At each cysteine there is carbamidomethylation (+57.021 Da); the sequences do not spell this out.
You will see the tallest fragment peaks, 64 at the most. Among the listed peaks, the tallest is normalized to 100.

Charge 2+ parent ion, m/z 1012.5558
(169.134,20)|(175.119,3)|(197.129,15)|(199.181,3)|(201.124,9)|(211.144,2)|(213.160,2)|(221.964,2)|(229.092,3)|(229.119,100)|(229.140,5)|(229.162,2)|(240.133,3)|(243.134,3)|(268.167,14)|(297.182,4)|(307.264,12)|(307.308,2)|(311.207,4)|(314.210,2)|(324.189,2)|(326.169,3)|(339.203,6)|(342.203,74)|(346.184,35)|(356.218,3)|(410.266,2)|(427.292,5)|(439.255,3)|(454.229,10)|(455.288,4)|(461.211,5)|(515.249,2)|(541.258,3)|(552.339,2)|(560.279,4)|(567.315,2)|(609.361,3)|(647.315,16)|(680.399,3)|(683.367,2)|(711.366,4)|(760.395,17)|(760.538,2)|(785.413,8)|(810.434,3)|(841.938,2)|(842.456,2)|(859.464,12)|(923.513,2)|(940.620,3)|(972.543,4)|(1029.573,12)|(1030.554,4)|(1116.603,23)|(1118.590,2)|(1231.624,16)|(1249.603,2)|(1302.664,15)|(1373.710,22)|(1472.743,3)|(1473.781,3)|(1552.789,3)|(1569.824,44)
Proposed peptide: VELLPVAADSGLVLSVDGNR
Confidence in the match: 0.99
Modified residues: none | Theoretical neutral mass: 2023.0950 Da | Precursor error: +1.0 ppm | Share of listed intensity explained: 85% | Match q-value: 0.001 | Taxon: Ixodes ricinus | Precursor neutral mass: 2023.097 Da | Residues whose order the peaks leave open: V1-E2, G18-N19
Peak labels:
  229.119 b2
  342.203 b3
  1569.824 y16
  346.184 y3
  1116.603 y11
  1373.710 y14
  169.134 int. PV-28
  760.395 y7
  1231.624 y12
  647.315 y6
  1302.664 y13
  197.129 int. PV
  268.167 int. PVA
  1029.573 y10
  859.464 y8
  454.229 int. PVAAD
  201.124 a2
  785.413 y16^2
  339.203 int. PVAA
  427.292 a4
  461.211 y4
  972.543 y9
  560.279 y5
  455.288 b4
  1552.789 y16-17
  356.218 int. ELL
  243.134 int. EL
  541.258 int. PVAADS
  175.119 y1
  213.160 int. LV
  552.339 b5
  314.210 a3
  324.189 b3-18
  211.144 int. LP

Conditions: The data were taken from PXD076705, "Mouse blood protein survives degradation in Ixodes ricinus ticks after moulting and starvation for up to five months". The biological material was derived from Ixodes ricinus. Pooled ticks were crushed in PBS with protease inhibitor, then reduced, alkylated and cleaned by SP3. Trypsin/Lys-C digest; nano C18 LC with a 66 min gradient; Q Exactive data-dependent acquisition, top 12. Sample details: material: whole tick protein extract (pooled ticks). Proteins were cut into peptides with trypsin. The instrument in this experiment was Q Exactive HF; ions were fragmented by HCD.